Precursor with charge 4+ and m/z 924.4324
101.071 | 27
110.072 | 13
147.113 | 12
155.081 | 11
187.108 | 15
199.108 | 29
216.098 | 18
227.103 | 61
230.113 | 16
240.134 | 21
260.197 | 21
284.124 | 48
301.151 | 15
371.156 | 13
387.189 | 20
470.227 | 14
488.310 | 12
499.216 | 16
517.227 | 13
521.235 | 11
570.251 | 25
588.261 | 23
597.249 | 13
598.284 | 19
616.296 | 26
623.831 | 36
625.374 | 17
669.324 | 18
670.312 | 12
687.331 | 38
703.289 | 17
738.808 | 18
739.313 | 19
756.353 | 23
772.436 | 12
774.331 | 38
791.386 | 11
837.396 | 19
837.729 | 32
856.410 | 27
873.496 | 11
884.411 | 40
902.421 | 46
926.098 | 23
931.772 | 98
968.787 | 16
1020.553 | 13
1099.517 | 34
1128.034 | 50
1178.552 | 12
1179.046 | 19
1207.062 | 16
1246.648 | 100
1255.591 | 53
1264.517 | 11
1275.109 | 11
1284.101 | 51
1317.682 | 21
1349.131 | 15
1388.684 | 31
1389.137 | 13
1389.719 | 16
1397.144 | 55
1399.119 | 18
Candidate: VSAETQASQPEGPGTGPMEEGHEAAPEFTFHVEIK
Est. probability: 99%
Precursor error: +3.0 ppm
Bonds covered: 20 of 34
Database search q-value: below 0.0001
Protein's organism: Mus musculus
Stretches of unproven order: V1-S2, A3-E4, T5-Q6, S8-Q9, P10-E11, P17-A24, P26-E27, V32-E33
Annotated peaks: {"147.113": "y(1)", "260.197": "y(2)", "488.310": "y(4)", "625.374": "y(5)", "772.436": "y(6)", "873.496": "y(7)", "1020.553": "y(8)", "1246.648": "y(10)", "623.831": "y(10)²⁺", "1317.682": "y(11)", "1099.517": "y(19)²⁺", "1128.034": "y(20)²⁺", "1178.552": "y(21)²⁺", "1207.062": "y(22)²⁺", "1255.591": "y(23)²⁺", "837.396": "y(23)³⁺", "1284.101": "y(24)²⁺", "1397.144": "y(26)²⁺", "931.772": "y(26)³⁺", "187.108": "b(2)", "387.189": "b(4)", "616.296": "b(6)", "687.331": "b(7)", "902.421": "b(9)", "1275.109": "y(24)-H2O²⁺", "240.134": "b(3)-H2O", "470.227": "b(5)-H2O", "598.284": "b(6)-H2O", "669.324": "b(7)-H2O", "670.312": "b(7)-NH3", "756.353": "b(8)-H2O", "884.411": "b(9)-H2O", "155.081": "int. GP", "199.108": "int. PE-CO", "216.098": "int. SQ", "227.103": "int. PE", "230.113": "int. TQ", "284.124": "int. PEG", "301.151": "int. TQA", "101.071": "Imm-Q", "110.072": "Imm-H", "837.729": "y(23)³⁺+i", "1179.046": "y(21)²⁺+i"}

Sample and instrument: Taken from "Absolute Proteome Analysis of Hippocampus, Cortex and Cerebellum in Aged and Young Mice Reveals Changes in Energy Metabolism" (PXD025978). The sample was obtained from Mus musculus. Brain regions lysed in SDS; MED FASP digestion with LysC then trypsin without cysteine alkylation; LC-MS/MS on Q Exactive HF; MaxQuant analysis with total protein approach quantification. Sample details: strain: C57BL/10J; extract: SDS lysate, MED FASP LysC and trypsin digest. Peptides were generated by digestion with trypsin. Instrument: Q Exactive HF (fragmentation by HCD).